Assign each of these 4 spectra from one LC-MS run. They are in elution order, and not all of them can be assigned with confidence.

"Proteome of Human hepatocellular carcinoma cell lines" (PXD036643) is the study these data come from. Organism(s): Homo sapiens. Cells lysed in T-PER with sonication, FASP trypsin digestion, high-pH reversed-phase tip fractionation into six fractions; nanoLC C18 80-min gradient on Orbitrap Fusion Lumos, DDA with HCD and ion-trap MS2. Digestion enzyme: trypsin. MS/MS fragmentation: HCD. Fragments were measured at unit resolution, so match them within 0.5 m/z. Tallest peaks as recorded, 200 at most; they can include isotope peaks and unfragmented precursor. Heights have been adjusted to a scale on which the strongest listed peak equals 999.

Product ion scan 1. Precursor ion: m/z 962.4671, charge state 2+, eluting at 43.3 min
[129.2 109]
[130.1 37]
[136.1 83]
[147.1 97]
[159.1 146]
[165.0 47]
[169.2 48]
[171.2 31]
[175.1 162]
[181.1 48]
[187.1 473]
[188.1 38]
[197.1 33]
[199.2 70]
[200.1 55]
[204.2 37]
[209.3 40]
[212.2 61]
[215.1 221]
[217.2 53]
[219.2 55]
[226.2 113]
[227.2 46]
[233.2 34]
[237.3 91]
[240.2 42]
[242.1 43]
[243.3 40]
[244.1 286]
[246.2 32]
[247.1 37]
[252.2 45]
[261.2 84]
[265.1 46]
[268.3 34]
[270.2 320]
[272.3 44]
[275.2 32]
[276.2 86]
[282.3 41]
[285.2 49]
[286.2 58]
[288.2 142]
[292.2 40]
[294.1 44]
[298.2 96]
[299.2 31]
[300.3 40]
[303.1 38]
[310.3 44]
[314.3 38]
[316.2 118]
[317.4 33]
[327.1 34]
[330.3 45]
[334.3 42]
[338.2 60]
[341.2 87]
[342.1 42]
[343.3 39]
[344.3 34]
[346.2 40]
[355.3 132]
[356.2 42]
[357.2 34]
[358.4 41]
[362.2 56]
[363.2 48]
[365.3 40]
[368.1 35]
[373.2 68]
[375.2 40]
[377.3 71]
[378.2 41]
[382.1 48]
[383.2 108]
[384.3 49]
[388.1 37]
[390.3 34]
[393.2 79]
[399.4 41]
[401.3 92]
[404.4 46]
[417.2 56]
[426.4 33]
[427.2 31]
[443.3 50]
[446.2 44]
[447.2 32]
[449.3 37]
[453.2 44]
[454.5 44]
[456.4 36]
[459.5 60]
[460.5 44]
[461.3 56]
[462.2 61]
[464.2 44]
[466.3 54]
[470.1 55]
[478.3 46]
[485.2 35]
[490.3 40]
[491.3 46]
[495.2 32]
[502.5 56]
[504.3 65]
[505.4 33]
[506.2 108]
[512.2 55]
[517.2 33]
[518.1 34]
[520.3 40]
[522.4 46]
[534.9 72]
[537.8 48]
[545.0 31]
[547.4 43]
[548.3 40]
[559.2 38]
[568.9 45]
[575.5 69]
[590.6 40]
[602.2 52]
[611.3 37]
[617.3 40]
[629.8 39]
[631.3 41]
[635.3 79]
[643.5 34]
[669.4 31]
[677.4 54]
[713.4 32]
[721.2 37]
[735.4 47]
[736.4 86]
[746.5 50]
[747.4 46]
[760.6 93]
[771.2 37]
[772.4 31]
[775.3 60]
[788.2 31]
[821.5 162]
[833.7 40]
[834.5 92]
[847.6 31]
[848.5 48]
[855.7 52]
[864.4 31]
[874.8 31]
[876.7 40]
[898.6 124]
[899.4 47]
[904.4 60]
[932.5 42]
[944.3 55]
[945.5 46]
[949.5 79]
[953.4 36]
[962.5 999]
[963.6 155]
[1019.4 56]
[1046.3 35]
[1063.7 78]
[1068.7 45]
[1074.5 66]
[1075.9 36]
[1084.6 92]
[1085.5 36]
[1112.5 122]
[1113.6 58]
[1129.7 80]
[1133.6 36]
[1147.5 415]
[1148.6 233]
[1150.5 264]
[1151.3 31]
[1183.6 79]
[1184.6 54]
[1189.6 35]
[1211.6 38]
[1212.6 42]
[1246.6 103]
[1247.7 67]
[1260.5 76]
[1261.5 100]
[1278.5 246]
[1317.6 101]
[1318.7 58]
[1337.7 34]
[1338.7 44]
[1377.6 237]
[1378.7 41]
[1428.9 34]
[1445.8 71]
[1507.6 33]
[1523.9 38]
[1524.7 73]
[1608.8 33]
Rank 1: TITYQAVPSEVPNEEPK and a sodium ion in place of a proton (+21.982 Da), position not fixed by the fragments
Assignment confidence: 90%
Could also be: none in contention
Source protein: Eukaryotic translation initiation factor 2A (EIF2A, Q9BY44)
Location: 425-441
Neutral mass: 1922.920 Da
Peak annotations:
- y1, 147.1
- y2, 244.1
- y3, 373.2
- y6, 713.4
- y10, 1147.5
- y11, 1246.6
- y12, 1317.6
- y13, 1445.8
- y14, 1608.8
- b2, 215.1
- b3, 316.2
- b10, 1112.5
- b11, 1211.6
- y4-NH3, 485.2
- b2-H2O, 197.1
- b3-H2O, 298.2
- b4-H2O, 461.3
- a2, 187.1
- a3, 288.2
- imm(Y), 136.1
- b10 iso1, 1113.6
- y10 iso1, 1148.6
- y11 iso1, 1247.7
- y12 iso1, 1318.7

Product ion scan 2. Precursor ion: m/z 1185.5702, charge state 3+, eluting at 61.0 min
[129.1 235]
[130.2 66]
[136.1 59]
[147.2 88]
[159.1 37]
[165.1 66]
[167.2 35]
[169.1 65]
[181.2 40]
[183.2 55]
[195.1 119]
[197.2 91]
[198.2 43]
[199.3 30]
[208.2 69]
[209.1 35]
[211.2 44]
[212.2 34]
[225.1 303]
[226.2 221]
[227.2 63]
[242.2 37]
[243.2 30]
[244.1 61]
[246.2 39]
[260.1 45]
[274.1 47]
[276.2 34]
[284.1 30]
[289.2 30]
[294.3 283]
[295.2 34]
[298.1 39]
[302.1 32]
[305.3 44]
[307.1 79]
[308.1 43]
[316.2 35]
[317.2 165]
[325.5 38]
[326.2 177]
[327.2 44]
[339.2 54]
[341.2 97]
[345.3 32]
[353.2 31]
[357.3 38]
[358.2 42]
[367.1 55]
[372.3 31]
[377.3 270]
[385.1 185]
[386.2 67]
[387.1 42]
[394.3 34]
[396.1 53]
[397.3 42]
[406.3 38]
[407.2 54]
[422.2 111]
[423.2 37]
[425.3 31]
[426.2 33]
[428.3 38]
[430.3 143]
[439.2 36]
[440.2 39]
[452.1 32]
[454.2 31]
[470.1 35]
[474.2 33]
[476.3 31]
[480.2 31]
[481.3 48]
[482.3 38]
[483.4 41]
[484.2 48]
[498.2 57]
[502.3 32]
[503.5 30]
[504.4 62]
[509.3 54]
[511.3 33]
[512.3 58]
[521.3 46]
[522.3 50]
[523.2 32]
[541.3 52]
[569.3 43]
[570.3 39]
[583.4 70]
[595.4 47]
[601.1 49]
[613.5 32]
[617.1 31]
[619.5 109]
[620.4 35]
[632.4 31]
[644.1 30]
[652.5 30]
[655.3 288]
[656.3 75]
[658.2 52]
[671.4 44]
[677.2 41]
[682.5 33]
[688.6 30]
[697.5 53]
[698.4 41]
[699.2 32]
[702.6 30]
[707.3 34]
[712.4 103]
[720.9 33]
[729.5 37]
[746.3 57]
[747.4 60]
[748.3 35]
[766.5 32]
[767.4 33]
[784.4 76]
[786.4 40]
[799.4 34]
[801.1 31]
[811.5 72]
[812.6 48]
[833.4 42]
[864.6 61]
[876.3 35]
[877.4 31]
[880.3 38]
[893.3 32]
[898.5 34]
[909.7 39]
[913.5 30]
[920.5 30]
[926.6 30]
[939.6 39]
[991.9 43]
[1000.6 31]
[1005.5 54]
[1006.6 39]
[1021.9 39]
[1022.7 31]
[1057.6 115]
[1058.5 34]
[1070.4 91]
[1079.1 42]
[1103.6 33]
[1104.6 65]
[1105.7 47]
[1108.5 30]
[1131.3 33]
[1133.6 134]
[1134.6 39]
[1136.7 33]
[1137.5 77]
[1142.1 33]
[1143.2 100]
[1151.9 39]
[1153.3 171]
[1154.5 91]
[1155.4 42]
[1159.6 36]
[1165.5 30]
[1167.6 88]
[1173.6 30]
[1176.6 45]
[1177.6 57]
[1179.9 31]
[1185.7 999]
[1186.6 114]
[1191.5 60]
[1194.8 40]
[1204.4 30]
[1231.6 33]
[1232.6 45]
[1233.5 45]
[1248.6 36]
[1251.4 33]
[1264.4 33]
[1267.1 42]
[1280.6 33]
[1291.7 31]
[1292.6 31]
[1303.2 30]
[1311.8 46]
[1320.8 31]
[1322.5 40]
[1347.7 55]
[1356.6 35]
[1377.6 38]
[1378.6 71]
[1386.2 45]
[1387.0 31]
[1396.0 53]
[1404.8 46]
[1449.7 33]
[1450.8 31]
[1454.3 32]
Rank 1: KPPVPLDWAEVQSQGEETNASDQQNEPQLGLK with a sodium ion in place of a proton (+21.982 Da); the site is not settled
Assignment confidence: 40%
Could also be: another sequence or form - 60%
Neutral mass: 3553.689 Da
Peak annotations:
- y1, 147.2
- y3, 317.2
- y4, 430.3
- y6, 655.3
- y7, 784.4
- y8, 898.5
- y12, 1378.6
- y13, 1449.7
- y24++, 1311.8
- y25++, 1404.8
- b4, 422.2
- b6, 632.4
- b7, 747.4
- b10, 1133.6
- b11, 1232.6
- b25++, 1386.2
- y1-H2O, 129.1
- y2-H2O, 242.2
- imm(W), 159.1
- b4 iso1, 423.2
- y6 iso1, 656.3
- b7 iso1, 748.3
- b10 iso1, 1134.6

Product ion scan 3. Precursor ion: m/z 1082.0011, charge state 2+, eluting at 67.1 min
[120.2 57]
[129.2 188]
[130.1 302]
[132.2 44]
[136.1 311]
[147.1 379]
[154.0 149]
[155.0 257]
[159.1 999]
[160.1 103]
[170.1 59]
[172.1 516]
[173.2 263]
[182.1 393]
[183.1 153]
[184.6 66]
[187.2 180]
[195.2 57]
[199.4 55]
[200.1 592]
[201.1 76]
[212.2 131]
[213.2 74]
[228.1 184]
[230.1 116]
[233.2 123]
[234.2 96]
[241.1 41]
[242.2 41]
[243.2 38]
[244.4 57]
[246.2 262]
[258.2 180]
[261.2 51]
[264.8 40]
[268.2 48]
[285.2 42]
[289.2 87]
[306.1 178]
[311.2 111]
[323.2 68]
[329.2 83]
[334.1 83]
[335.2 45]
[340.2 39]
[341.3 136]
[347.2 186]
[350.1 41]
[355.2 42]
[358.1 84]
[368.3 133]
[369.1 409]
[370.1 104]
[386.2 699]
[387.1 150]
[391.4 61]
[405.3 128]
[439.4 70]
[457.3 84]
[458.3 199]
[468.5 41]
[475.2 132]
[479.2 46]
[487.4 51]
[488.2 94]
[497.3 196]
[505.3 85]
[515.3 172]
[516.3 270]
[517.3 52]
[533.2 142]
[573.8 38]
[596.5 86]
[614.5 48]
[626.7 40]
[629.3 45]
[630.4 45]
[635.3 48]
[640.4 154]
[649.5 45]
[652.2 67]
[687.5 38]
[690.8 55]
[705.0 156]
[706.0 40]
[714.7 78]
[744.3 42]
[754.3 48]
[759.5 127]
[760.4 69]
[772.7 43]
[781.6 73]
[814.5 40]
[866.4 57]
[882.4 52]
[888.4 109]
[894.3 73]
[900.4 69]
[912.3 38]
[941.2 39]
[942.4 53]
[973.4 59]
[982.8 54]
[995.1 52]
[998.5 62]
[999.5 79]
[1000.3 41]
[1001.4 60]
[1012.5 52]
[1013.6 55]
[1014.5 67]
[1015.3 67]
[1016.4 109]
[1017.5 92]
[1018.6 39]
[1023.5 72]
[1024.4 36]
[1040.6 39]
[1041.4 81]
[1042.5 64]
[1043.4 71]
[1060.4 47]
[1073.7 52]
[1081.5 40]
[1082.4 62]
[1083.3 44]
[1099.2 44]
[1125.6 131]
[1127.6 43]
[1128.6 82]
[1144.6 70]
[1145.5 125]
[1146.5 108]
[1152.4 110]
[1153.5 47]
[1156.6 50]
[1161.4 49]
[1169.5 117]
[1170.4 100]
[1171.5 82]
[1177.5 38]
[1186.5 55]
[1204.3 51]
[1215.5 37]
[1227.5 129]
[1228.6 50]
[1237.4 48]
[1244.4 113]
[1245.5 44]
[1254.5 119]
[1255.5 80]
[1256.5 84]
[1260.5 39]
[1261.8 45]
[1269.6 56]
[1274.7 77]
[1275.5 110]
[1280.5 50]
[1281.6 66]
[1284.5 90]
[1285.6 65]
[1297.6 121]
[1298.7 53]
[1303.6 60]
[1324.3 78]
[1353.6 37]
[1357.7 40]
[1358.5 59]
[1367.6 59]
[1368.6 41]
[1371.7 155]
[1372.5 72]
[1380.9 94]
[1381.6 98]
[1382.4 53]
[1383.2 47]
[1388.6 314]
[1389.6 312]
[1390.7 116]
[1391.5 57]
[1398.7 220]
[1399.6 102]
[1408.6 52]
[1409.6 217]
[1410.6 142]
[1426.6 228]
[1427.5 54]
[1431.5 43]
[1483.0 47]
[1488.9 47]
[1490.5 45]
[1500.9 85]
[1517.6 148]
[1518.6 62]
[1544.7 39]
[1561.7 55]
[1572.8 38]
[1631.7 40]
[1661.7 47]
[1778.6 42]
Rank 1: QAWFIENEEQEYVQTVK with a sodium ion in place of a proton (+21.982 Da); the site is not settled
Assignment confidence: 90%
Could also be: none in contention
Source protein: Annexin A1 (ANXA1, P04083)
Location: 10-26
Neutral mass: 2161.988 Da
Peak annotations:
- y1, 147.1
- y2, 246.2
- y3, 347.2
- y4, 475.2
- y7, 888.4
- y8, 1016.4
- y9, 1145.5
- y11, 1388.6
- y12, 1517.6
- y12++, 759.5
- b2, 200.1
- b3, 386.2
- b4, 533.2
- b10, 1275.5
- b11, 1426.6
- y1-NH3, 130.1
- y2-H2O, 228.1
- y3-H2O, 329.2
- y4-H2O, 457.3
- y4-NH3, 458.3
- y8-H2O, 998.5
- y8-NH3, 999.5
- b2-H2O, 182.1
- b3-NH3, 369.1
- b4-H2O, 515.3
- b4-NH3, 516.3
- b5-NH3, 629.3
- b8-NH3, 1001.4
- b11-H2O, 1408.6
- b11-NH3, 1409.6
- a2, 172.1
- a3, 358.1
- a4, 505.3
- a12, 1561.7
- imm(Y), 136.1
- imm(W), 159.1
- b3-NH3 iso1, 370.1
- b3 iso1, 387.1
- b4-NH3 iso1, 517.3
- y8-NH3 iso1, 1000.3
- y9 iso1, 1146.5
- y11 iso1, 1389.6
- b11-NH3 iso1, 1410.6
- b11 iso1, 1427.5
- y12 iso1, 1518.6

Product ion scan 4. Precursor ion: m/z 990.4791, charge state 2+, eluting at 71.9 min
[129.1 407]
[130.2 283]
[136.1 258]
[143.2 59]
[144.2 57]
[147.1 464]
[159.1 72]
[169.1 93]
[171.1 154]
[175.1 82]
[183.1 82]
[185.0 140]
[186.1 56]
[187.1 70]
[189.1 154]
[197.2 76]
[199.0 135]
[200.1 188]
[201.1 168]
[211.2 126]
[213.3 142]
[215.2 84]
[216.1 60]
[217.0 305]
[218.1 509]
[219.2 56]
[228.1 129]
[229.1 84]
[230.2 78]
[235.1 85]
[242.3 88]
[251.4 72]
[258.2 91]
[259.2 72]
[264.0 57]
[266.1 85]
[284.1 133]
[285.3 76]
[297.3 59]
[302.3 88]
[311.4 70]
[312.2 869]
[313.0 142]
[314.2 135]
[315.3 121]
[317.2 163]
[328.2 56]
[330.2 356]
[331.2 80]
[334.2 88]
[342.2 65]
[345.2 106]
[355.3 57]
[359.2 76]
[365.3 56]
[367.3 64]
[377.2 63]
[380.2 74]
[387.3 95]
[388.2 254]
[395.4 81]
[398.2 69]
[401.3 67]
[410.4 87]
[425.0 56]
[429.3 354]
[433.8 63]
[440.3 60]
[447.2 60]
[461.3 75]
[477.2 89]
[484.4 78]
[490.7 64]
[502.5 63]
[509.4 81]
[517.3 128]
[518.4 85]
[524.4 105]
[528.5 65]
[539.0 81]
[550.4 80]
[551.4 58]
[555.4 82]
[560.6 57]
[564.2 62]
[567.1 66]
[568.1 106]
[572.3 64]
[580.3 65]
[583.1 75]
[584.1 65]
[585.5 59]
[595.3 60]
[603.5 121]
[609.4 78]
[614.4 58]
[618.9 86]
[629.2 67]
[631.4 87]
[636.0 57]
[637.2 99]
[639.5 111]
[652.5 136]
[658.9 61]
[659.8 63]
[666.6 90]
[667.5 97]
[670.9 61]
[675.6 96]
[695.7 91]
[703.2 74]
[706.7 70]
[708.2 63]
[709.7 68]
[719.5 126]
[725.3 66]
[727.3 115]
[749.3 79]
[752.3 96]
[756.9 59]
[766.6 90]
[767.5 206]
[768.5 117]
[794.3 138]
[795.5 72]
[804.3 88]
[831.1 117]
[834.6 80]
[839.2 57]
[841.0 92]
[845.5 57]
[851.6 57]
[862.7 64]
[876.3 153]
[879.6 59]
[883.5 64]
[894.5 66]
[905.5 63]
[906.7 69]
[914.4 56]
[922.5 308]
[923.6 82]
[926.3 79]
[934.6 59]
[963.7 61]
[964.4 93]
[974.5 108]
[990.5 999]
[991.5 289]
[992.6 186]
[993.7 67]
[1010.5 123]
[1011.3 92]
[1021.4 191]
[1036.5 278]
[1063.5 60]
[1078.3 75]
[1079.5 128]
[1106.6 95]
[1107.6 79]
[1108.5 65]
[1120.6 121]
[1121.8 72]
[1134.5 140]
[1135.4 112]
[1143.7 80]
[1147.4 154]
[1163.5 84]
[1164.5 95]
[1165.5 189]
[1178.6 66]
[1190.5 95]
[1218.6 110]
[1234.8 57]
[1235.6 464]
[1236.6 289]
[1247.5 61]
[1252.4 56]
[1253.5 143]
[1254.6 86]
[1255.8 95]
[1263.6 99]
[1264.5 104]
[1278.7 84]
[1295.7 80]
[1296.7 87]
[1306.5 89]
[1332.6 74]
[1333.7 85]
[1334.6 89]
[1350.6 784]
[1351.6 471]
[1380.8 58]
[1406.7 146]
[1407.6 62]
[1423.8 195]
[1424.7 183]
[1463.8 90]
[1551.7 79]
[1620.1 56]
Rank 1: DTLVQGLNEAGDDLEAVAK plus a sodium ion in place of a proton (+21.982 Da), site not determined
Assignment confidence: 90%
Could also be: none in contention
Source protein: eIF5-mimic protein 1 (BZW2, Q9Y6E2)
Location: 32-50
Neutral mass: 1978.944 Da
Peak annotations:
- y1, 147.1
- y2, 218.1
- y3, 317.2
- y4, 388.2
- y5, 517.3
- y12, 1253.5
- y14, 1423.8
- y15, 1551.7
- b2, 217.0
- b3, 330.2
- b4, 429.3
- b6, 614.4
- b7, 727.3
- b10, 1063.5
- b11, 1120.6
- b12, 1235.6
- b13, 1350.6
- y1-H2O, 129.1
- b2-H2O, 199.0
- b3-H2O, 312.2
- b12-NH3, 1218.6
- b13-H2O, 1332.6
- a2, 189.1
- a3, 302.3
- a4, 401.3
- y2-H2O or b2-NH3, 200.1
- b11 iso1, 1121.8
- y12 iso1, 1254.6
- b13 iso1, 1351.6
- y14 iso1, 1424.7